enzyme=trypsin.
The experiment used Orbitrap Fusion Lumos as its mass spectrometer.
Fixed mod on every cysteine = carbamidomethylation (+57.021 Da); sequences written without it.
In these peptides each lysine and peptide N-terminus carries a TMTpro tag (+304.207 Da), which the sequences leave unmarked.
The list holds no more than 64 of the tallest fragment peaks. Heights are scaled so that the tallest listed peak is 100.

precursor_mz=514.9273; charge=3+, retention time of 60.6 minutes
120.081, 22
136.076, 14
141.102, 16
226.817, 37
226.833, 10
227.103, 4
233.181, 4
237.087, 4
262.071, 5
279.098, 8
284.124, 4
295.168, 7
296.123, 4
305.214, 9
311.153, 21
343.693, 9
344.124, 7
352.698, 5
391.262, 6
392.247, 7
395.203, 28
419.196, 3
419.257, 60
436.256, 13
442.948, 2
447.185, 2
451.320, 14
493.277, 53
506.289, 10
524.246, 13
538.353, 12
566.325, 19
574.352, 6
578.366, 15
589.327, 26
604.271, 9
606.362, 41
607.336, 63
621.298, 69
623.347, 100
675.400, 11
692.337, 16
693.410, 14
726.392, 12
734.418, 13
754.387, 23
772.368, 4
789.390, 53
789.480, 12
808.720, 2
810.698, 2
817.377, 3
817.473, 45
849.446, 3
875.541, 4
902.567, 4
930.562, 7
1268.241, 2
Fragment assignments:
ion	m/z
b(3)	623.35
y(5)	621.30
b(1)	419.26
y(7)	789.39
y(3)	395.20
b(4)	754.39
immonium F	120.08
y(5) 2+	311.15
b(2)	566.33
y(6)	692.34
immonium Y	136.08
y(4)	524.25
a(4)	726.39
intact tag	305.21
y(5)-NH3	604.27
a(1)	391.26
int(PE)	227.10
y(7)-NH3	772.37
int(PEG)	284.12
int(PEGY)	447.19
Likeliest peptide: NFGMPAPEGYR 99%
Chemical formula: C63[13C]7H104N16[15N]2O19S | Precursor mass error: -1.3 ppm | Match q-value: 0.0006 | Neutral mass: 1541.760 Da | Order not shown by the fragments: G9-R11